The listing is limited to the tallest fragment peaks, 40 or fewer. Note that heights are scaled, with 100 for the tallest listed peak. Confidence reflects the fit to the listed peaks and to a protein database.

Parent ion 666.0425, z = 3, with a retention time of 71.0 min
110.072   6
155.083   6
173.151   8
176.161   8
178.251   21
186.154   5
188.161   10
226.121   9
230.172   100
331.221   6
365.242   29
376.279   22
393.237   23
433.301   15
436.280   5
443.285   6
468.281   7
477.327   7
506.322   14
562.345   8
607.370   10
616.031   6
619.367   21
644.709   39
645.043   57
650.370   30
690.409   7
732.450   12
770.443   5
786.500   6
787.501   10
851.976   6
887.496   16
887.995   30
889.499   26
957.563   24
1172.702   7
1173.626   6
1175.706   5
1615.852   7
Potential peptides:
* [+229.1629]-YLTM[+15.9949]ERPGALGEGK[+229.1629] | 0.85
* [+229.1629]-YLTMERP[+15.9949]GALGEGK[+229.1629] | 0.10
Too few site-determining ions to place the modification firmly.
Modifications: a TMT 6/10/11-plex tag on the N-terminus, oxidation on M4 and a TMT 6/10/11-plex tag on K14
Formula: C82[13C]8H148N20[15N]2O26S
Calculated monoisotopic mass: 1995.0865 Da
Error: +9.6 ppm
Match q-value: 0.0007
Peptide ends: one end was not made by the enzyme
Order taken from the database: M4-R6, P7-A9
Assignments for the leading candidate:
int(PGA)	226.12
tag ion	230.17
a1	365.24
y1	376.28
b1	393.24
y2	433.30
b2	506.32
y3	562.35
b3	607.37
y4	619.37
precursor-CH4SO+++	644.71
precursor-CH4SO+++ iso1	645.04
b4-CH4SO	690.41
y5	732.45
y8	957.56

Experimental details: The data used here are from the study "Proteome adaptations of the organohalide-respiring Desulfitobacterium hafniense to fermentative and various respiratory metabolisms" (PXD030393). Sample organism: Desulfitobacterium hafniense DCB-2. Recorded for this sample: strain: DCB-2; material: cells; extract: OFF-Gel peptide fraction; fraction: 07. Enzyme used for proteolysis: trypsin. The peptide ions were fragmented by HCD; the mass spectrometer was Orbitrap Fusion Lumos.